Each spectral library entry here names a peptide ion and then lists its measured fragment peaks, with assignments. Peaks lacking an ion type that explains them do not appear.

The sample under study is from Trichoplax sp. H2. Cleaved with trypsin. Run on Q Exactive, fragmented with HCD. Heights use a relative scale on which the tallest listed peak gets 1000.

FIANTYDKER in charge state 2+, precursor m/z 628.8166
mz:233.164 I:1000 annotation:a2
mz:120.081 I:640 annotation:imm F
mz:996.476 I:356 annotation:y8
mz:175.119 I:283 annotation:y1
mz:261.160 I:279 annotation:b2
mz:498.739 I:163 annotation:y8++
mz:811.395 I:127 annotation:y6
mz:925.438 I:127 annotation:y7
mz:432.258 I:120 annotation:y3
mz:710.351 I:103 annotation:b6
mz:332.198 I:99 annotation:b3
mz:979.442 I:46 annotation:y8-NH3
mz:136.076 I:36 annotation:imm Y
mz:406.197 I:24 annotation:y6++
mz:112.087 I:23 annotation:imm R-NH3
Probability: 99%

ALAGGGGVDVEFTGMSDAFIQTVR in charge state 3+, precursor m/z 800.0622
mz:763.444 I:1000 annotation:y6
mz:503.293 I:893 annotation:y4
mz:1036.545 I:799 annotation:y9
mz:616.377 I:737 annotation:y5
mz:949.508 I:670 annotation:y8
mz:375.233 I:599 annotation:y3
mz:834.483 I:511 annotation:y7
mz:1224.604 I:496 annotation:y11
mz:175.119 I:494 annotation:y1
mz:185.129 I:441 annotation:b2
mz:1231.595 I:322 annotation:b14
mz:926.458 I:314 annotation:b11
mz:274.185 I:290 annotation:y2
mz:1167.583 I:147 annotation:y10
mz:797.412 I:133 annotation:b10
mz:698.344 I:118 annotation:b9
mz:583.323 I:105 annotation:b8
mz:256.166 I:97 annotation:b3
Probability: 99%